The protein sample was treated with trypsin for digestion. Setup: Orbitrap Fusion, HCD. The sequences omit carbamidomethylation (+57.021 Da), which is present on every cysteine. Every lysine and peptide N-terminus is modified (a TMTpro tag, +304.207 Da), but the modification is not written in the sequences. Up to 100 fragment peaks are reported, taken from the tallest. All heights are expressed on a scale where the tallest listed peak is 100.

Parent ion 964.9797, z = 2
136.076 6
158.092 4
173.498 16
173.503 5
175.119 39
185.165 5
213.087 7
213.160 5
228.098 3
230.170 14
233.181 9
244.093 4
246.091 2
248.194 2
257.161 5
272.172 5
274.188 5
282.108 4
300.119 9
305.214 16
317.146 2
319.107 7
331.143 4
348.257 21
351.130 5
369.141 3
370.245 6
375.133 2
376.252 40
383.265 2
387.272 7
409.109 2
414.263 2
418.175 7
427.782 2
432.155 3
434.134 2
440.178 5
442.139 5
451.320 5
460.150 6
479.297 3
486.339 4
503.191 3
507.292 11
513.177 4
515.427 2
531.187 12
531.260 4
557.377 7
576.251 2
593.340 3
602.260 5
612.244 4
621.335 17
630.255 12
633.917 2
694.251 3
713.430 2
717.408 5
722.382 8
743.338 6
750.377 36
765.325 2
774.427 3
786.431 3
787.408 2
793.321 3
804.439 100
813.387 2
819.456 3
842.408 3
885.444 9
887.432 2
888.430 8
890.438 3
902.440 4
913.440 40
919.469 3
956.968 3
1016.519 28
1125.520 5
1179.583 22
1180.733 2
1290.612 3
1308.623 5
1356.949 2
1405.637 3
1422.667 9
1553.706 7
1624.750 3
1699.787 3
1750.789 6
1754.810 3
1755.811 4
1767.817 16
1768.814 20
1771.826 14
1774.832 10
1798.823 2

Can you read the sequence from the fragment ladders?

Precursor m/z = 964.9797, charge = 2+, neutral mass = 1927.945 Da.

y fragments, read from the C-terminus, starting with one water and one proton (19.018):
y1 175.119: +156.101 = R
y2 274.188: +99.069 = V
y3 387.272: +113.084 = L/I
y4 486.339: +99.067 = V
y5 557.377: +71.038 = A
y6 717.408: +160.031 = C(+57.02)
y7 804.439: +87.031 = S
y8 919.469: +115.030 = D
y9 1016.519: +97.050 = P
y10 1179.583: +163.064 = Y
y11 1308.623: +129.040 = E
y12 1422.667: +114.044 = N
y13 1553.706: +131.039 = M
MH+ - last y ion: 375.25 = A with the terminal +304.21

b ladder, read from the N-terminal end, beginning with a proton (1.007):
b1 376.252: +375.245 = A with the terminal +304.21
b2 507.292: +131.040 = M
b3 621.335: +114.043 = N
b4 750.377: +129.042 = E
b5 913.440: +163.063 = Y
b7 1125.520: +212.080 = a gap that fits D + P (order open)

AMNEYPDSCAVLVR is the matched peptide, and its calculated mass is 1927.946 Da. The ladders do not distinguish L from I.

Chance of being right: 0.99
Labelled peaks: 136.076 is Y immonium; 158.092 is y1-NH3; 175.119 is y1; 185.165 is int(VL-CO); 213.087 is int(PD); 213.160 is int(VL); 244.093 is int(NE); 246.091 is int(MN); 257.161 is y2-NH3; 274.188 is y2; 282.108 is int(PDS-H2O); 300.119 is int(PDS); 305.214 is intact tag; 319.107 is int(SCA); 331.143 is int(CAV); 348.257 is a1; 370.245 is y3-NH3; 375.133 is int(MNE); 376.252 is b1; 383.265 is int(AVLV); 387.272 is y3; 418.175 is int(SCAV); 434.134 is int(DSCA); 460.150 is int(PDSC); 479.297 is a2; 486.339 is y4; 507.292 is b2; 531.187 is int(PDSCA); 557.377 is y5; 593.340 is a3; 621.335 is b3; 630.255 is int(PDSCAV); 717.408 is y6; 722.382 is a4; 750.377 is b4; 786.431 is y7-H2O; 787.408 is y7-NH3; 804.439 is y7; 885.444 is a5; 902.440 is y8-NH3; 913.440 is b5; 919.469 is y8; 1016.519 is y9; 1125.520 is b7; 1179.583 is y10; 1290.612 is y11-H2O; 1308.623 is y11; 1405.637 is y12-NH3; 1422.667 is y12; 1553.706 is y13